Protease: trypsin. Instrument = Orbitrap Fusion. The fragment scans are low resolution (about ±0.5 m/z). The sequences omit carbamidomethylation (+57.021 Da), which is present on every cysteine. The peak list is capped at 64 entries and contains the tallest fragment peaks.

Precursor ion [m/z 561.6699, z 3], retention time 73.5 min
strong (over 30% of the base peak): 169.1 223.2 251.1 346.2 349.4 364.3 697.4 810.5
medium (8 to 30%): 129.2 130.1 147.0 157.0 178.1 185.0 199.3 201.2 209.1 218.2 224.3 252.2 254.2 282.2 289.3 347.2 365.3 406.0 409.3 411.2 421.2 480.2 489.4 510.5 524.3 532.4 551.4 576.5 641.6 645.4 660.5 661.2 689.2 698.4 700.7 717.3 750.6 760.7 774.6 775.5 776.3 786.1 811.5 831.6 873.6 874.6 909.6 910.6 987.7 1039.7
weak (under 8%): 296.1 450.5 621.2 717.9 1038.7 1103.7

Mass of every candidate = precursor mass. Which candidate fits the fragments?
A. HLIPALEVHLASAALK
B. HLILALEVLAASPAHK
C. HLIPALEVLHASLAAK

(C)

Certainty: very strong
Peak identities:
251.1 b2
223.2 a2
364.3 b3
697.4 y7
349.4 y7 2+
810.5 y8
660.5 y13 2+
130.1 y1-NH3
774.6 b7
129.2 y1-H2O
698.4 y7 iso1
147.0 y1
641.6 b12 2+
532.4 b5
489.4 y5
218.2 y2
406.0 y8 2+
289.3 y3
811.5 y8 iso1
775.5 b7 iso1
201.2 y2-NH3
873.6 b8
576.5 y11 2+
365.3 b3 iso1
717.3 y14 2+
645.4 b6
909.6 y9
874.6 b8 iso1
1038.7 y10